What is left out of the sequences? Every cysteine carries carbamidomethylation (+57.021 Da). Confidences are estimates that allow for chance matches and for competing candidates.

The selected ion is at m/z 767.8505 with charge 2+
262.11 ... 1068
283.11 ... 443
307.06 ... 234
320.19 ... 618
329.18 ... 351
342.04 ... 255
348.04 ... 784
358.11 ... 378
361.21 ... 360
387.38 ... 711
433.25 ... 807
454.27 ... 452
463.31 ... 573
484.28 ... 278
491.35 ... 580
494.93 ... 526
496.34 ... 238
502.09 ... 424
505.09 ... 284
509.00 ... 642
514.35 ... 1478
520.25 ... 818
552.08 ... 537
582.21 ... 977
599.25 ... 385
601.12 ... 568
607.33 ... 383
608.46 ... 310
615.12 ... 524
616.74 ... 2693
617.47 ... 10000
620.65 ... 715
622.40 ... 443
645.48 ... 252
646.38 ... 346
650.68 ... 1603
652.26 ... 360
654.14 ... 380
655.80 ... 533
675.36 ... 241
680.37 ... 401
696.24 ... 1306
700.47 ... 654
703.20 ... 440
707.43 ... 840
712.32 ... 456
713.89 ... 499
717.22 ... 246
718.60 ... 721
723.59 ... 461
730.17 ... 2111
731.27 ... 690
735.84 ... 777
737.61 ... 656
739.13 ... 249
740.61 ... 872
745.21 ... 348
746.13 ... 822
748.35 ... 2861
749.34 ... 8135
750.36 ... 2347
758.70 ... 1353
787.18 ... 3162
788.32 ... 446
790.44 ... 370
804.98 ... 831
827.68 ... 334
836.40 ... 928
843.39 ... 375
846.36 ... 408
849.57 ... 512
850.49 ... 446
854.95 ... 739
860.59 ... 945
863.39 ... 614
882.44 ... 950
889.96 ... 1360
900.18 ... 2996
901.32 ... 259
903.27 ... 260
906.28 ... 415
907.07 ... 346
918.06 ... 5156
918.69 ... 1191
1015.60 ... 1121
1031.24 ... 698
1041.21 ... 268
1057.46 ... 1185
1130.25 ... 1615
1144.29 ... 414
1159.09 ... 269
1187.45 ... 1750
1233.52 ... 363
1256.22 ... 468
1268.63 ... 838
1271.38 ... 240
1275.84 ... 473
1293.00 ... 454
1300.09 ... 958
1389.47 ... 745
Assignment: SM[Oxidation]LGDLDGLPEEDK - 0.99
PTMs: oxidation on M2
Calculated monoisotopic mass: 1533.6869 Da
Precursor error: -0.3 ppm
Intensity explained: 37%
Bonds covered: 6 of 13
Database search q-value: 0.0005
From protein: Mitochondrial import inner membrane translocase subunit Tim9 (TIM9, Q9XGX7)
Position in protein: 4-17
Order not shown by the fragments: S1-M2, D5-D7, G8-L9, P10-E12, D13-K14
Assignments:
262.11 y2+
320.19 a3+
348.04 b3+
520.25 y4+ or b5+
599.25 y5-H2O+
615.12 b6-H2O+
617.47 y5+
650.68 y12++
712.32 y6-H2O+
730.17 y6+ or b7-H2O+
748.35 b7+
758.70 p-H2O++
787.18 y7+
788.32 y7+ M+1
918.06 b9+
1015.60 y9+ or b10+
1130.25 y10+
1187.45 y11+

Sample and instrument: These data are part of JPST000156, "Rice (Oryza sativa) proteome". The sample was prepared from Oryza sativa. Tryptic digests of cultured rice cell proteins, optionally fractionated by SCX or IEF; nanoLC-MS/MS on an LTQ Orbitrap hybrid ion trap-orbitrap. Digested with trypsin. Instrument: LTQ Orbitrap. Low-resolution MS/MS; allow 0.5 m/z on fragment masses.